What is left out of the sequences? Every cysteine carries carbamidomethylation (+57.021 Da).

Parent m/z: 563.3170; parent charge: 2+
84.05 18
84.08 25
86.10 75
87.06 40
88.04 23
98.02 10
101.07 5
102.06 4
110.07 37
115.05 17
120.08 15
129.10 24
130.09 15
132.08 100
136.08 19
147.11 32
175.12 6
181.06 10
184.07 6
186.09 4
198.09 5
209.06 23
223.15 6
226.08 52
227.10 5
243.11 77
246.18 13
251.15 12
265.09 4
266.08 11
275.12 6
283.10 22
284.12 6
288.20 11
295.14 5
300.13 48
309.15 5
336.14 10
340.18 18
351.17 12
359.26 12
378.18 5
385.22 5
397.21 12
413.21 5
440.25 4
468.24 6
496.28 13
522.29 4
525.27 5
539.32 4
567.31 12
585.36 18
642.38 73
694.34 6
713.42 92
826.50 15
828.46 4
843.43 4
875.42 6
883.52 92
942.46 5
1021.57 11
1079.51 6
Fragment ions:
immonium E-H2O 84.05
immonium K-NH3 84.08
immonium L/I 86.10
a1 87.06
immonium Q 101.07
immonium E 102.06
y1-H2O 129.10
y1-NH3 130.09
y1 147.11
int(QG) 186.09
b2-NH3 226.08
int(PE) 227.10
b2 243.11
y2 246.18
b3-NH3 283.10
int(GPE) 284.12
b3 300.13
int(PEL) 340.18
y3 359.26
a4 385.22
int(GPEL) 397.21
b4 413.21
y5 585.36
y6 642.38
y7 713.42
y8 826.50
y9 883.52
Interpretation: NQGLAGPELVK, 0.99
Modifications: none
Chemical formula: C49H84N14O16
Calculated monoisotopic mass: 1124.6190 Da
Precursor mass error: +0.4 ppm
Matched intensity: 65%
Bonds covered: 8 of 10
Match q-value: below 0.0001
Stretches of unproven order: N1-Q2, P7-E8

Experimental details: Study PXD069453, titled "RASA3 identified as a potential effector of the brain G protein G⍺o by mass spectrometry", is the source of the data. Source organism: Mus musculus. Conditions of this sample: material: whole brain lysate immunoprecipitate; treatment: control IgG IP; extract: gel plug in-gel tryptic digest. The proteins underwent trypsin digestion. The spectra were recorded on Q Exactive Plus.